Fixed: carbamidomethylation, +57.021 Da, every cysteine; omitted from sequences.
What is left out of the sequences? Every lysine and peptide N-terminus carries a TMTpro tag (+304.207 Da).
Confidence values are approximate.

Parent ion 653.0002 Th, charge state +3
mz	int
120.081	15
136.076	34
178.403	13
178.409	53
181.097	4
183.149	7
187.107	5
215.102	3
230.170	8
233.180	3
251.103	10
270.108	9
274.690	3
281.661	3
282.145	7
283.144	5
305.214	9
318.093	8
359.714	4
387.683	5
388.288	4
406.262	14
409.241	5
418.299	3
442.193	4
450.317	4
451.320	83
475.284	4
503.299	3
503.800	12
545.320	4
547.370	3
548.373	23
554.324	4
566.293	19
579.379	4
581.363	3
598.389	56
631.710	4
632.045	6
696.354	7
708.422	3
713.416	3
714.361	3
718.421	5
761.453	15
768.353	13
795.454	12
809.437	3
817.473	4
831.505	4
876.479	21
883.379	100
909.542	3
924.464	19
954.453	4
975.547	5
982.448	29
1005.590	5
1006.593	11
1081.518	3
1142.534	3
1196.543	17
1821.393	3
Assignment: TCSDDVVDYFK
Match confidence: very strong, 99%
Chemical formula: C74[13C]14H135N15[15N]4O28S
Calculated mass: 1955.9796 Da
Precursor mass error: -0.4 ppm
Intensity explained: 61%
Source protein: 28S rRNA (cytosine-C(5))-methyltransferase (NSUN5, Q96P11)
Location: 145-155
Neutral mass: 1955.979 Da
Order not fixed by the main ion series: S3-D4
Peak labels: F immonium 120.081; Y immonium 136.076; int. DV-CO 187.107; int. DV 215.102; cleaved tag 305.214; int. SDD 318.093; b1 406.262; y1 451.320; b2 566.293; y2-NH3 581.363; y2 598.389; y9(2+) 696.354; y3 761.453; b4 768.353; y4 876.479; b5 883.379; a6 954.453; y5 975.547; b6 982.448; b7 1081.518; b8 1196.543

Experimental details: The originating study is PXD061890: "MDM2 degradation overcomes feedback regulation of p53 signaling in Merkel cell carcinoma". Sample: Homo sapiens. The study tests whether degrading MDM2 (KTX-049, KT-253) activates p53 more potently than inhibiting it (DS-3032) in Merkel cell carcinoma. In this dataset, virus-positive MCC cell lines MKL-1 and WaGa were treated in triplicate with DMSO, KTX-049 or DS-3032 for 1 or 24 h. Their proteomes were profiled by TMT multiplexing, with each run being one fraction of a cell-line plex. Digestion enzyme: trypsin. Spectra were acquired by HCD fragmentation; the instrument was Orbitrap Fusion Lumos.